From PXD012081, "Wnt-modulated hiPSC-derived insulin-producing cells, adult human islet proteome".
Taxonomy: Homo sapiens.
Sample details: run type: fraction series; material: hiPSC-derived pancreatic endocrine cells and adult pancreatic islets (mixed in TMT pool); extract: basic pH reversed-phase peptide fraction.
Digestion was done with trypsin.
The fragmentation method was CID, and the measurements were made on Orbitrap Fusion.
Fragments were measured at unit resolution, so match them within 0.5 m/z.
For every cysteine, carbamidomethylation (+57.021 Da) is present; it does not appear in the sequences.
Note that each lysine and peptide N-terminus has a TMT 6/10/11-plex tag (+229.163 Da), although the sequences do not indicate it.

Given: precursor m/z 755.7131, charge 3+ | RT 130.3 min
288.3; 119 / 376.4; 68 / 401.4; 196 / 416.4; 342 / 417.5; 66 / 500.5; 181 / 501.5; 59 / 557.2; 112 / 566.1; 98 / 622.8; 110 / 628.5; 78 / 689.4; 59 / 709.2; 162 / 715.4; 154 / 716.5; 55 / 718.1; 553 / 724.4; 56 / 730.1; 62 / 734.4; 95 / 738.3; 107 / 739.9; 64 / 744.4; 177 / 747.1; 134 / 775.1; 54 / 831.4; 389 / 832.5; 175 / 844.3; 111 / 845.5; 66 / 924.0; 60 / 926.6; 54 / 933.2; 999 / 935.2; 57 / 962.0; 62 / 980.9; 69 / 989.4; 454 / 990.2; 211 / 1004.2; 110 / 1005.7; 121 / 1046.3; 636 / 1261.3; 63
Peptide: SVPGFNPDSMCESQVIIR [0.99]
Mods: only the fixed ones | Chemical formula: C94[13C]4H158N25[15N]O31S2 | Calculated monoisotopic mass: 2264.1132 Da | Explained intensity: 74% | Bonds covered: 11 of 17 | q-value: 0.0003 | Protein match: DNA-directed RNA polymerase I subunit RPA1 (POLR1A, O95602) | Species: Homo sapiens | Residues whose order the peaks leave open: S1-V2, P3-F5, P7-S9, M10-C11
Ions assigned: {"y2": 288.3, "y3": 401.4, "y4": 500.5, "y5": 628.5, "y6": 715.4, "y7": 844.3, "y12++": 718.1, "y13++": 775.1, "b2": 416.4, "b6": 831.4, "b9++": 566.1, "b15++": 933.2, "b16++": 989.4, "b17++": 1046.3, "b9-H2O++": 557.2, "b15-H2O++": 924.0, "a5": 689.4, "b2 isotope": 417.5, "y4 isotope": 501.5, "y6 isotope": 716.5, "b6 isotope": 832.5, "y7 isotope": 845.5}